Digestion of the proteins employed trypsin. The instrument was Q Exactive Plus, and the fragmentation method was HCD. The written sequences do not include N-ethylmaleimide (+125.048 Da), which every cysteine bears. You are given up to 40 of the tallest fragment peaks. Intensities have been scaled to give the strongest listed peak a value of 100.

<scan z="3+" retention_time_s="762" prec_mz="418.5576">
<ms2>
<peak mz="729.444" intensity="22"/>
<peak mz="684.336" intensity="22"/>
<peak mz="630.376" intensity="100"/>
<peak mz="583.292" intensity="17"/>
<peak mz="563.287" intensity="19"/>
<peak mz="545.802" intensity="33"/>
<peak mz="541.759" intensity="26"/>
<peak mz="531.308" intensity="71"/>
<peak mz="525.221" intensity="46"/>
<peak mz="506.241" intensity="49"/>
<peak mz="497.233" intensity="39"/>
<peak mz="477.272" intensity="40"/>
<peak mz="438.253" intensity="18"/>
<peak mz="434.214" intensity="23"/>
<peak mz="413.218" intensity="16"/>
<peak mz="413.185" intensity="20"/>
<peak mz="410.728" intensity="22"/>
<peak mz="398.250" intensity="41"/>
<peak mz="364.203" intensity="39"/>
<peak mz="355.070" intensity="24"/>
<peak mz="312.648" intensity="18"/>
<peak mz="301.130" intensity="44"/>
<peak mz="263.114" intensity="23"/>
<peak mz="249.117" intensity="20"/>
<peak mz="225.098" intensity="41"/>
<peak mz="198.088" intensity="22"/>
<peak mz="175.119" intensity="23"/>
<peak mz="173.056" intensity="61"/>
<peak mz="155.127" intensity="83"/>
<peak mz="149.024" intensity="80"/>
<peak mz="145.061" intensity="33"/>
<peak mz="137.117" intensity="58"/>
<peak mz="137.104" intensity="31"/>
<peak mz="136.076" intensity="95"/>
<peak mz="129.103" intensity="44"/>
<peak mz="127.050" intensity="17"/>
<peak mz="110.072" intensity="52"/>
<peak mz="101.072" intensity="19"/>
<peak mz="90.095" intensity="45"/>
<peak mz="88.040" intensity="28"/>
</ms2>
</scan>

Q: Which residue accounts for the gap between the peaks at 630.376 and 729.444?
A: Gap 99.068: valine (V), residue mass 99.068.

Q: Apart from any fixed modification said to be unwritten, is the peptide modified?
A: No, none to report.

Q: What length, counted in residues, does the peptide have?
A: Peptide length = 10 residues.

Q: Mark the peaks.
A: 531.308 y4, 630.376 y5, 729.444 y6, 477.272 y8(2+), 545.802 y9(2+), 364.203 y9(3+), 301.130 b2, 525.221 b4, 263.114 b4(2+), 312.648 b5(2+), 129.103 y1-H2O, 110.072 H immonium, 136.076 Y immonium

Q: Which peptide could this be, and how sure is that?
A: YHSHVVMRPK
Conf.: 99%